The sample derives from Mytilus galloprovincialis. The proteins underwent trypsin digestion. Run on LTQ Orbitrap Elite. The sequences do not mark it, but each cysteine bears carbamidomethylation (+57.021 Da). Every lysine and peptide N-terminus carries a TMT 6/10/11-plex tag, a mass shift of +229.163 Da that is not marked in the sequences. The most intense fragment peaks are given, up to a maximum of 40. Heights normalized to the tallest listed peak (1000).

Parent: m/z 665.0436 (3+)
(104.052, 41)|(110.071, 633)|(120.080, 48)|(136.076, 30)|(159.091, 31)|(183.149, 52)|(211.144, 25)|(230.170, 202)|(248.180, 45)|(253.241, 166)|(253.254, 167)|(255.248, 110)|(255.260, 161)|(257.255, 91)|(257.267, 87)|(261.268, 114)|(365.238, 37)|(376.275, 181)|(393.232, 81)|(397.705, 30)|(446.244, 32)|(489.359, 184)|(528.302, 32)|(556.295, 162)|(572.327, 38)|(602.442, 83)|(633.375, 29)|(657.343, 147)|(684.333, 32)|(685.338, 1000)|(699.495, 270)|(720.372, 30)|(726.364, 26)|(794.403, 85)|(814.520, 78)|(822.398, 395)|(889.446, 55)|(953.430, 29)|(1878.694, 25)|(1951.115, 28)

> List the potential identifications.
YYEHMLIDPLLK
Posterior probability: 99%

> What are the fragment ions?
  104.052 imm(M)
  110.071 imm(H)
  136.076 imm(Y)
  183.149 int PL-28
  211.144 int PL
  230.170 intact tag
  365.238 a1
  376.275 y1
  393.232 b1
  489.359 y2
  528.302 a2
  556.295 b2
  602.442 y3
  657.343 a3
  685.338 b3
  699.495 y4
  794.403 a4
  814.520 y5
  822.398 b4
  953.430 b5

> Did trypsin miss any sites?
No, none.

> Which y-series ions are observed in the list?
y1, y2, y3, y4 and y5.

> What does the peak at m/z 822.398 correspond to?
m/z 822.398 represents b4, namely the first 4 residues (YYEH), charge 1+.